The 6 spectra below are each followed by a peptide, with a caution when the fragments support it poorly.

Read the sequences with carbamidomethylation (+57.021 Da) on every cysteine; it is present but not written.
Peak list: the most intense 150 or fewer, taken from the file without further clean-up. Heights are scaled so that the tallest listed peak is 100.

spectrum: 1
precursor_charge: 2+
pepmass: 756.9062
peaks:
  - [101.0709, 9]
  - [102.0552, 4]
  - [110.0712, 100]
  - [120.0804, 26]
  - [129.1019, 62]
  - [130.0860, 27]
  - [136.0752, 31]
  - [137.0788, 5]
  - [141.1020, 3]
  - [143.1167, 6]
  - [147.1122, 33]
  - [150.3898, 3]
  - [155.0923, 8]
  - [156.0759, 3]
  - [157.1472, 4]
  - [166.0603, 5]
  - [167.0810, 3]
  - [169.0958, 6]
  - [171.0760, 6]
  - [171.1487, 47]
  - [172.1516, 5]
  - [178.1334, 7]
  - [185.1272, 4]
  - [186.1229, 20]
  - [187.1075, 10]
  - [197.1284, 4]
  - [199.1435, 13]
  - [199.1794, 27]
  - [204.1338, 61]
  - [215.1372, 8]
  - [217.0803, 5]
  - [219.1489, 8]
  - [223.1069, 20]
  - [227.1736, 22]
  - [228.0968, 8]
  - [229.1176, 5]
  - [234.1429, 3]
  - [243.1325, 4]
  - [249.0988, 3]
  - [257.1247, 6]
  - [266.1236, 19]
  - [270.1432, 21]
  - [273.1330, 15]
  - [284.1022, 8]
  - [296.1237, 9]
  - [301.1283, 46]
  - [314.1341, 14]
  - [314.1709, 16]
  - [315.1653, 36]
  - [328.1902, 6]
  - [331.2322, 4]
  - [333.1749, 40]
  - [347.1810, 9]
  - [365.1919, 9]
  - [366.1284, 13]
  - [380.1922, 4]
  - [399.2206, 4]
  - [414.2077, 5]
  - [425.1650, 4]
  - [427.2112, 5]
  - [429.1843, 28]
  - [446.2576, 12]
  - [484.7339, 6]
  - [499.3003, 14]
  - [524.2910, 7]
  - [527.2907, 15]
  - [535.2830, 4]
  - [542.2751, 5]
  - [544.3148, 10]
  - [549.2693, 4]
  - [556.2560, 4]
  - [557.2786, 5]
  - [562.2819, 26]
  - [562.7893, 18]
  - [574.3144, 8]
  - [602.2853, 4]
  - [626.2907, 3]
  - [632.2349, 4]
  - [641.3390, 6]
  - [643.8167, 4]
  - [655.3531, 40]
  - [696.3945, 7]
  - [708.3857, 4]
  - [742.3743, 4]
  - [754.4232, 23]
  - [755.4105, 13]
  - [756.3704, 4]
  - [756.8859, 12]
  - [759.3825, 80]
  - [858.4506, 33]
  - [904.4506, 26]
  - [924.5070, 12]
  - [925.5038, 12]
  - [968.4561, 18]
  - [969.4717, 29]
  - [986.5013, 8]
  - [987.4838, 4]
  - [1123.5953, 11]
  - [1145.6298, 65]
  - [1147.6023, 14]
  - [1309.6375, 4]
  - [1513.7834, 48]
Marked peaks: 147.1122 y1; 204.1338 y2; 333.1749 y3; 759.3825 y7; 380.1922 y7++; 858.4506 y8; 986.5013 y9; 562.2819 y10++; 643.8167 y11++; 227.1736 b2; 527.2907 b4; 655.3531 b5; 754.4232 b6; 129.1019 y1-H2O; 130.0860 y1-NH3; 186.1229 y2-H2O; 187.1075 y2-NH3; 315.1653 y3-H2O; 557.2786 y5-H2O; 742.3743 y7-NH3; 969.4717 y9-NH3; 199.1794 a2; 499.3003 a4; 197.1284 VP internal; 215.1372 E(me)V-CO internal; 229.1176 VE internal; 243.1325 E(me)V internal; 266.1236 HQ internal; 273.1330 YH-CO internal; 301.1283 YH internal; 365.1919 HQV internal; 414.2077 LYH internal; 429.1843 YHQ internal; 556.2560 PSE(me)VE internal; 101.0709 imm. Q; 102.0552 imm. E; 110.0712 imm. H; 136.0752 imm. Y; 137.0788 imm. Y M+1
Interpretation: LLYHQVPSE(me)VEGK 35%; or anything else 65%

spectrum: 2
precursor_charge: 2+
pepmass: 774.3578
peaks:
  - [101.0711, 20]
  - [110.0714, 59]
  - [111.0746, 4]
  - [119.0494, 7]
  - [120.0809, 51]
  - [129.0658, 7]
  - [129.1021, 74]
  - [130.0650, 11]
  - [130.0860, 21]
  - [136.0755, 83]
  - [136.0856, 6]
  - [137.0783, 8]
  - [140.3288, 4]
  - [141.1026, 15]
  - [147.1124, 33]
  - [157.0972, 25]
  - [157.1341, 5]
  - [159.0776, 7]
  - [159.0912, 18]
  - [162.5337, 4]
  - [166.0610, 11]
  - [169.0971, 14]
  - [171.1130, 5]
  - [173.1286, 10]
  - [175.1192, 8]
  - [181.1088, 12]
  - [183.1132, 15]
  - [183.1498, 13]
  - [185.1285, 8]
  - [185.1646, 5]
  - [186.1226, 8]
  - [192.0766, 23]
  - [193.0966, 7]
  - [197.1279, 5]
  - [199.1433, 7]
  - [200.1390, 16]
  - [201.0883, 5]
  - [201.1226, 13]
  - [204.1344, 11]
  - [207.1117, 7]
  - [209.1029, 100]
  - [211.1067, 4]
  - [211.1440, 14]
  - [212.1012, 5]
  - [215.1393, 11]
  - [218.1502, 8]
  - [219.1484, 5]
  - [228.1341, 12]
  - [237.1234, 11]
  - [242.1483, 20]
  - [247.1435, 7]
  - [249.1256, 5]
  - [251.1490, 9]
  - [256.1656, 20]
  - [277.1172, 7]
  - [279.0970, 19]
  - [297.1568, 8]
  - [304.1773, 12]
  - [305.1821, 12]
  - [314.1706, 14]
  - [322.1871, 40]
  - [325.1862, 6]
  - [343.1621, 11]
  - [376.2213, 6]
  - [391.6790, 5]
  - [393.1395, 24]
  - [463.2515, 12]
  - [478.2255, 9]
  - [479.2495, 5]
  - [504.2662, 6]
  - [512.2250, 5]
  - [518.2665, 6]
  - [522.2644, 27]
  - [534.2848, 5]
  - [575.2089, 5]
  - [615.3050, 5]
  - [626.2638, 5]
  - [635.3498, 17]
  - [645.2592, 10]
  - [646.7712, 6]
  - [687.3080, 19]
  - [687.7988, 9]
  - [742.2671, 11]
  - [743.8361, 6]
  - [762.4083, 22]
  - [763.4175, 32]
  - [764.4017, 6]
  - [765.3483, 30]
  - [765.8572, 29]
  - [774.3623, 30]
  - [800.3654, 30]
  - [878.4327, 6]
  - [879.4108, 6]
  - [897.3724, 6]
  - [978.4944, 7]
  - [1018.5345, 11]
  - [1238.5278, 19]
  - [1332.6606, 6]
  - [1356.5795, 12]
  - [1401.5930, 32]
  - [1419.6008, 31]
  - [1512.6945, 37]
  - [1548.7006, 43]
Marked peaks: 147.1124 y1; 204.1344 y2; 305.1821 y3; 376.2213 y4; 463.2515 y5; 534.2848 y6; 279.0970 b2; 393.1395 b3; 1401.5930 b13; 129.1021 y1-H2O; 130.0860 y1-NH3; 186.1226 y2-H2O; 765.3483 prec-H2O++; 343.1621 DNL internal; 120.0809 imm. F; 136.0755 imm. Y; 137.0783 imm. Y M+1
Interpretation: YDNLVN(deam)M(ox)FASATGK 80%; or anything else 20%

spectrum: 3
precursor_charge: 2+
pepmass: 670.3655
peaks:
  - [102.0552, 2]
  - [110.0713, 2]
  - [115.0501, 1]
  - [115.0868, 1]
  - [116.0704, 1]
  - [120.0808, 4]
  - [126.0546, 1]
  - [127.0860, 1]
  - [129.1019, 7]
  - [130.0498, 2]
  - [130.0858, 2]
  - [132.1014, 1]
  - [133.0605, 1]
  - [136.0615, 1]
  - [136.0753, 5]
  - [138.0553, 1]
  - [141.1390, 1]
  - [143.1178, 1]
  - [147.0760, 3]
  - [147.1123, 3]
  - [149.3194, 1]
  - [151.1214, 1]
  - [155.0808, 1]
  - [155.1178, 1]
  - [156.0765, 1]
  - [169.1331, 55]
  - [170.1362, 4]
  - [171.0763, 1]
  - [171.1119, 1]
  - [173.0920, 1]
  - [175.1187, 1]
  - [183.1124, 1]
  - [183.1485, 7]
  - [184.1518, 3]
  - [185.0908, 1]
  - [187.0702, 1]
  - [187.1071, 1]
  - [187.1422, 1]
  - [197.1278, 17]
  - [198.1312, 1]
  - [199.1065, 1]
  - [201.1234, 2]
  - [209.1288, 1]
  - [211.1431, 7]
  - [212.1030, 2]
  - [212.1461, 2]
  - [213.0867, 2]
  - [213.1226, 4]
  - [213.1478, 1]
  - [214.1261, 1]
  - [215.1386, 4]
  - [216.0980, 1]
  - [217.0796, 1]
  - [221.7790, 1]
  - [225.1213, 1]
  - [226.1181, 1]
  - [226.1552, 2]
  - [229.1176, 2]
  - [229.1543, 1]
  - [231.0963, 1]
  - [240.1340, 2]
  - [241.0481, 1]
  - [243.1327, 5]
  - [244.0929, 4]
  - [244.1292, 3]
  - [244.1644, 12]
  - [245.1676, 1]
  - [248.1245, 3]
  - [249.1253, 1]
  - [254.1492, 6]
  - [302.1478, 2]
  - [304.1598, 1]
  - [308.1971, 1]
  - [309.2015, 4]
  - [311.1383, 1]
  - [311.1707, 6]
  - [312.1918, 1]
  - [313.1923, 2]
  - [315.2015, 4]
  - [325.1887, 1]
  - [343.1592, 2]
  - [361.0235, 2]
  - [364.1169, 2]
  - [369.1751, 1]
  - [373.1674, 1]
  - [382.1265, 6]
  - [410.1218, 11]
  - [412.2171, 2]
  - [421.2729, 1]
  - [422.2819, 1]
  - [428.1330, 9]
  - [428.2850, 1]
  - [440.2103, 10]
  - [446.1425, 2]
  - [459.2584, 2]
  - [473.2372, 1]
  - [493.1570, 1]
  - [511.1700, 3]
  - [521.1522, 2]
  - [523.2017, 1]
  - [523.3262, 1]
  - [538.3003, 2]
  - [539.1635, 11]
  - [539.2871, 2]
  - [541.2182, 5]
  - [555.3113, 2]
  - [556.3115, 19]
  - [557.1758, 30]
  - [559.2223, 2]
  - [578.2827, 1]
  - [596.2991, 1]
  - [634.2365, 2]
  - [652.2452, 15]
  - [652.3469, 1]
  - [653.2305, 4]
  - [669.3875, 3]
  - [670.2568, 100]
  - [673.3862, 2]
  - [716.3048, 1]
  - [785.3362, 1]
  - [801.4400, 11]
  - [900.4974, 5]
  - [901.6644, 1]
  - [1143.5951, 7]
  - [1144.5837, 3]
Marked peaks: 147.1123 y1; 244.1644 y2; 315.2015 y3; 428.2850 y4; 673.3862 y7; 801.4400 y9; 1143.5951 y13; 197.1278 b2; 254.1492 b3; 311.1707 b4; 440.2103 b5; 596.2991 b7; 129.1019 y1-H2O; 130.0858 y1-NH3; 169.1331 a2; 226.1552 a3; 412.2171 a5; 216.0980 GAS internal; 244.0929 GGE internal; 343.1592 VGGE internal; 102.0552 imm. E; 170.1362 a2 M+1; 198.1312 b2 M+1; 245.1676 y2 M+1
Interpretation: (+26)-AVGGEVGASSALAPK 90%

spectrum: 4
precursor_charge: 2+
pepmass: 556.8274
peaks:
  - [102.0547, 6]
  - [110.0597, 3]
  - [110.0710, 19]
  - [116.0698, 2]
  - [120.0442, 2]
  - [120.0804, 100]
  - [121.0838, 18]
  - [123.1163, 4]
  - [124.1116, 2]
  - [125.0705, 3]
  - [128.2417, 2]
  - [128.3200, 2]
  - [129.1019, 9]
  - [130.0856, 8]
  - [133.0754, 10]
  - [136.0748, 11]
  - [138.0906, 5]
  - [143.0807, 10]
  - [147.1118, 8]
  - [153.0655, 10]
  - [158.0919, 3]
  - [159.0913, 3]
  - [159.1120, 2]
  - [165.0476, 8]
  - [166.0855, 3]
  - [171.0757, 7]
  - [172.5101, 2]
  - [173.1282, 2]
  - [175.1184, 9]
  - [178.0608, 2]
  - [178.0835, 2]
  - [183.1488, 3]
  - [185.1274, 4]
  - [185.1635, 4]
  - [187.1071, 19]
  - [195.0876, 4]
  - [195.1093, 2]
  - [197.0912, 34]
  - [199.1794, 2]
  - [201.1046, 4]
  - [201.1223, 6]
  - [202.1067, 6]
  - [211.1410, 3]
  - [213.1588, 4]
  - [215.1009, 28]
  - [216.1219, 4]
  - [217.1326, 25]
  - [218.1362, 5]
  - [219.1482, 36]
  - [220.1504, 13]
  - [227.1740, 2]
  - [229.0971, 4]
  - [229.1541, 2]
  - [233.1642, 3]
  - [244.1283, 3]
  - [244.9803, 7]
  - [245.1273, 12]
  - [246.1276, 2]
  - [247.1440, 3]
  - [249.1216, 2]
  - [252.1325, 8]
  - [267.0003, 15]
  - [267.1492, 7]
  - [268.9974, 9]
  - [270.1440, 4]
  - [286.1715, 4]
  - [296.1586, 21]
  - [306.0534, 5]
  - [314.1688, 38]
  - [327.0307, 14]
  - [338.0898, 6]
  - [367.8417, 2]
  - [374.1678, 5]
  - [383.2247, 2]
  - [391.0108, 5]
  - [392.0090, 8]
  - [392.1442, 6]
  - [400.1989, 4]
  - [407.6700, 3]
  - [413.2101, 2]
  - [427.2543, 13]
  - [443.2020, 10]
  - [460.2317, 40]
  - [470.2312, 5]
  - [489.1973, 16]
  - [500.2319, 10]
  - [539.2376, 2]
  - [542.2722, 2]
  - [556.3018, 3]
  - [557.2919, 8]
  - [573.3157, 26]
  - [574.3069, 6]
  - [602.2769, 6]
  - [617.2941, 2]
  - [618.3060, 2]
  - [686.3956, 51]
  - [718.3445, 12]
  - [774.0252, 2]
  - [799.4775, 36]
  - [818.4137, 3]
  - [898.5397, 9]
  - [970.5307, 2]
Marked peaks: 175.1184 y1; 460.2317 y4; 573.3157 y5; 686.3956 y6; 799.4775 y7; 898.5397 y8; 215.1009 b2; 314.1688 b3; 427.2543 b4; 158.0919 y1-NH3; 443.2020 y4-NH3; 197.0912 b2-H2O; 296.1586 b3-H2O; 187.1071 a2; 286.1715 a3
Interpretation: (+26)-TSVLLLPMGR 90%

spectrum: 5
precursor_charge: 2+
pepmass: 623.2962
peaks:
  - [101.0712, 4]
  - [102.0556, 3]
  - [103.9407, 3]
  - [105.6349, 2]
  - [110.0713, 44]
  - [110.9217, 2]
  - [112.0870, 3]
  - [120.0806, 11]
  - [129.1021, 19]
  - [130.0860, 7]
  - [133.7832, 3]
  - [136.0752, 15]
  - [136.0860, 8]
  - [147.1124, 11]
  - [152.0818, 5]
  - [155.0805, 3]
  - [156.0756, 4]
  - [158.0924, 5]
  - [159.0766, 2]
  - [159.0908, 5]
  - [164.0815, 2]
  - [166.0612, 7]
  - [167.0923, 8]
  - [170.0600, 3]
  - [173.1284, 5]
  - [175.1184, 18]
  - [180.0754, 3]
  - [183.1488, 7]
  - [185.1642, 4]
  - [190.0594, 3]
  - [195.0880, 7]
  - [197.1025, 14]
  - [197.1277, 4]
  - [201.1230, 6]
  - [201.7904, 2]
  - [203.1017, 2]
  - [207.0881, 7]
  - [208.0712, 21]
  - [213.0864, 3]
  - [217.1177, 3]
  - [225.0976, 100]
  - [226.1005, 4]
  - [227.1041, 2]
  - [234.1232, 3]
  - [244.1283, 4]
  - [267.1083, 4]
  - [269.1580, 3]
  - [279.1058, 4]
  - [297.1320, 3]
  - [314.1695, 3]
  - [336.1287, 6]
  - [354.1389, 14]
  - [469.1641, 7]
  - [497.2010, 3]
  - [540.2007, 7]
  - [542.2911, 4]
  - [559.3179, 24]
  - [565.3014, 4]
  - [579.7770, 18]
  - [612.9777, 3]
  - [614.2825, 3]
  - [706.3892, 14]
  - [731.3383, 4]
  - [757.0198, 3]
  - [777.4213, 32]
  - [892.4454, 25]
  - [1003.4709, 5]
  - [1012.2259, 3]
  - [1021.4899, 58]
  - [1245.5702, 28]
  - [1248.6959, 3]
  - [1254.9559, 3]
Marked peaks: -
Interpretation: not identified

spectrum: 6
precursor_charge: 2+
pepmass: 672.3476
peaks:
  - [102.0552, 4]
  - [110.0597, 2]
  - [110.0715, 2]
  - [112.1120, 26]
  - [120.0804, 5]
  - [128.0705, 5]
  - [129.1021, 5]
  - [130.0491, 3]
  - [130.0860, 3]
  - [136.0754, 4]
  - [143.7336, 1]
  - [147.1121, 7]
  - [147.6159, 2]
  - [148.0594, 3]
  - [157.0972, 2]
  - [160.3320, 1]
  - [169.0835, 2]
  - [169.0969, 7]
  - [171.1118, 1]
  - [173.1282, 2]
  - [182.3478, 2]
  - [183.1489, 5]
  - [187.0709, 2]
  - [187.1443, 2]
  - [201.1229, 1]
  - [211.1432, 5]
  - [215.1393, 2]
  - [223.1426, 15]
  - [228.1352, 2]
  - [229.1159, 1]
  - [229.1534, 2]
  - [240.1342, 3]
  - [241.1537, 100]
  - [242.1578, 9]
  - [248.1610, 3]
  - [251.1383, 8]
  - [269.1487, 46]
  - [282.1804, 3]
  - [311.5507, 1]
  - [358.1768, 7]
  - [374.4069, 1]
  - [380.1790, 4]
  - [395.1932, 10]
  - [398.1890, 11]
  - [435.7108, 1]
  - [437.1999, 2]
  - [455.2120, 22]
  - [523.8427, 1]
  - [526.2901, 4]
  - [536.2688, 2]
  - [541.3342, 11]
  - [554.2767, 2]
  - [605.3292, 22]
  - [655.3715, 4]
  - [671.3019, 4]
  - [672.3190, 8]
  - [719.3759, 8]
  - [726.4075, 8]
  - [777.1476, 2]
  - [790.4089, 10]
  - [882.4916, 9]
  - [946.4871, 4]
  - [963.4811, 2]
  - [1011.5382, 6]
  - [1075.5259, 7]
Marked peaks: 147.1121 y1; 248.1610 y2; 395.1932 y3; 605.3292 y5; 719.3759 y6; 790.4089 y7; 946.4871 y9; 1075.5259 y10; 269.1487 b2; 398.1890 b3; 455.2120 b4; 554.2767 b5; 129.1021 y1-H2O; 130.0860 y1-NH3; 541.3342 y5-CH4SO; 655.3715 y6-CH4SO; 726.4075 y7-CH4SO; 1011.5382 y10-CH4SO; 251.1383 b2-H2O; 380.1790 b3-H2O; 437.1999 b4-H2O; 536.2688 b5-H2O; 128.0705 a1; 241.1537 a2; 157.0972 GV internal; 171.1118 VA internal; 183.1489 PI-CO internal; 187.0709 EG internal; 211.1432 PI internal; 228.1352 GVA internal; 358.1768 PIM(ox) internal; 102.0552 imm. E; 242.1578 a2 M+1
Interpretation: (+26)-ELEGVANPIM(ox)TK 80%; or anything else 20%

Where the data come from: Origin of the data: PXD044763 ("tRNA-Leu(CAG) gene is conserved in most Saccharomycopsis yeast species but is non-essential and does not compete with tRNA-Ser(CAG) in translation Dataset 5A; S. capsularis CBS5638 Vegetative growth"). Sample organism: Saccharomycopsis capsularis. Digestion enzyme: trypsin. The spectra were recorded on Q Exactive. These are deconvoluted peaks, so an ion of higher charge, the precursor included, can appear at its 1+ m/z.